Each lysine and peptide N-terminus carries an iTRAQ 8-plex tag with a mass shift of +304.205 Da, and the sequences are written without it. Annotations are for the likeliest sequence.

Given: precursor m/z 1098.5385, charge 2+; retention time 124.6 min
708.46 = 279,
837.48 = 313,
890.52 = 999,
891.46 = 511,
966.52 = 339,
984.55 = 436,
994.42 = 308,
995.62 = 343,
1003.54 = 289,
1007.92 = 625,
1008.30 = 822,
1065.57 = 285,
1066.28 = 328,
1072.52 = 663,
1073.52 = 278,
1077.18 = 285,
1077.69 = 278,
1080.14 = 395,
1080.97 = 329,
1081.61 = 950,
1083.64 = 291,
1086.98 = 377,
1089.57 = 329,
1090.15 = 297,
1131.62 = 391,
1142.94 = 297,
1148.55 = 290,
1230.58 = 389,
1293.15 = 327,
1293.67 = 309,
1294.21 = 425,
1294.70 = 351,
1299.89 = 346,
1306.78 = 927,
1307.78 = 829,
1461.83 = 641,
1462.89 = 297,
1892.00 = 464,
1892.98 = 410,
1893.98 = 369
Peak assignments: 708.46 y6+ | 837.48 y7+ +E | 966.52 y8+ +E | 1065.57 y9+ +V | 1306.78 y11+ +LQ | 890.52 b5+ | 1003.54 b6+ +L | 1131.62 b7+ +Q | 1230.58 b8+ +V | 1089.57 p-H2O++ | 891.46 b5+ isotope | 1307.78 y11+ isotope
First choice: GYSYDLQVEEAYDLAR [high]
Error: -3.0 ppm
Matched intensity: 34%
Bond coverage: 6 of 15
Species: Rattus norvegicus

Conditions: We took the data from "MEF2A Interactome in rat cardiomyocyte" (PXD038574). Material from Rattus norvegicus was analysed. Sample conditions: strain: Sprague Dawley; material: primary neonatal cardiomyocytes; treatment: anti-Flag immunoprecipitation; medium: DMEM/F12 with 10% fetal bovine serum; mixed conditions: 3 Flag-MEF2A transfected and 3 non-transfected control IPs. The protein sample was treated with trypsin for digestion. Spectra were recorded on Orbitrap Fusion using CID fragmentation. Low-resolution MS/MS; allow 0.5 m/z on fragment masses.